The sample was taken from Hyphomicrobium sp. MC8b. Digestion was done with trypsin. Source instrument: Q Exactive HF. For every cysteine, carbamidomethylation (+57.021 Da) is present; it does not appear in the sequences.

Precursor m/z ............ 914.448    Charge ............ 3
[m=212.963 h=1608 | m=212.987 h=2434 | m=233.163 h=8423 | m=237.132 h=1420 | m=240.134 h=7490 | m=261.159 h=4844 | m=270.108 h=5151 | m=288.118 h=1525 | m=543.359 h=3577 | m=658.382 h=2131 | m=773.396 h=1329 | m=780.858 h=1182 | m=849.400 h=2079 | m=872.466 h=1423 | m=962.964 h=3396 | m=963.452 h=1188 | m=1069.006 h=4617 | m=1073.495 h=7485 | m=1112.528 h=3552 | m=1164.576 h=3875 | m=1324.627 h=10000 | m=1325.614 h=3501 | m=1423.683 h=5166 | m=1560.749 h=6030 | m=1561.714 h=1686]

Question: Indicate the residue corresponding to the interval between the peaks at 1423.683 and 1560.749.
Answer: A difference of 137.066 is observed; it matches histidine (H), residue mass 137.059.

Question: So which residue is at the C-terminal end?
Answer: R, arginine.

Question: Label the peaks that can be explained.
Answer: 543.359 = y5 | 658.382 = y6 | 872.466 = y8 | 1164.576 = y10 | 1324.627 = y11 | 1423.683 = y12 | 1560.749 = y13 | 849.400 = y14++ | 962.964 = y17++ | 1069.006 = y19++ | 1112.528 = y20++ | 261.159 = b2 | 780.858 = b14-NH3++ | 233.163 = a2 | 237.132 = HV internal | 270.108 = PDG internal

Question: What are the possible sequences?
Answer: FLEKSPDGGIHHVCYEVDDIIAAR [very high, 99%]